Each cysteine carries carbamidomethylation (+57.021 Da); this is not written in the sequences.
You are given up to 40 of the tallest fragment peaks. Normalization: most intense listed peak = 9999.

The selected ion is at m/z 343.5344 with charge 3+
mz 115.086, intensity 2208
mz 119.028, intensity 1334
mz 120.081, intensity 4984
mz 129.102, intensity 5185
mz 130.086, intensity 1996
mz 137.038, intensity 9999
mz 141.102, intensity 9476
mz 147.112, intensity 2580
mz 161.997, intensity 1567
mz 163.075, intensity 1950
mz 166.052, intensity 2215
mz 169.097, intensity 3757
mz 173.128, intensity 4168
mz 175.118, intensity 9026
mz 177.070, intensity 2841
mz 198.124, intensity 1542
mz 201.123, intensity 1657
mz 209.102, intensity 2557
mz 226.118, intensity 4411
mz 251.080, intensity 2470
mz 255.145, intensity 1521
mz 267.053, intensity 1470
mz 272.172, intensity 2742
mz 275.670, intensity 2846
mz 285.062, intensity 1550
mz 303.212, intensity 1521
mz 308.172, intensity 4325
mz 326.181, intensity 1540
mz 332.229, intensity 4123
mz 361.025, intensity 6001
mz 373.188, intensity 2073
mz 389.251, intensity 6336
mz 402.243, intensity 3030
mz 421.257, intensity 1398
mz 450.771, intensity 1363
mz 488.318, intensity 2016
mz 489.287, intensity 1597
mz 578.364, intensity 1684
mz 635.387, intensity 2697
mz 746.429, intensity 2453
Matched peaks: 120.081 [immonium F], 129.102 [y1-H2O], 130.086 [y1-NH3], 141.102 [a2], 147.112 [y1], 169.097 [b2], 373.188 [int(PQF)], 389.251 [y2], 488.318 [y3], 635.387 [y4]
Hits:
#1 APPQFVK(+114.04)K [0.99]
Elemental formula: C48H77N13O12; Share of listed intensity explained: 32%; Backbone bonds with an ion: 5 of 7; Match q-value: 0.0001; Protein match: Titin (Ttn, A2ASS6); Location: 8378-8385

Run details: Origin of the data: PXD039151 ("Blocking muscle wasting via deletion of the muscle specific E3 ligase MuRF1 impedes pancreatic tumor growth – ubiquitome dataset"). This sample is of Mus musculus origin. Digest: trypsin. Acquisition: HCD on Orbitrap Fusion Lumos.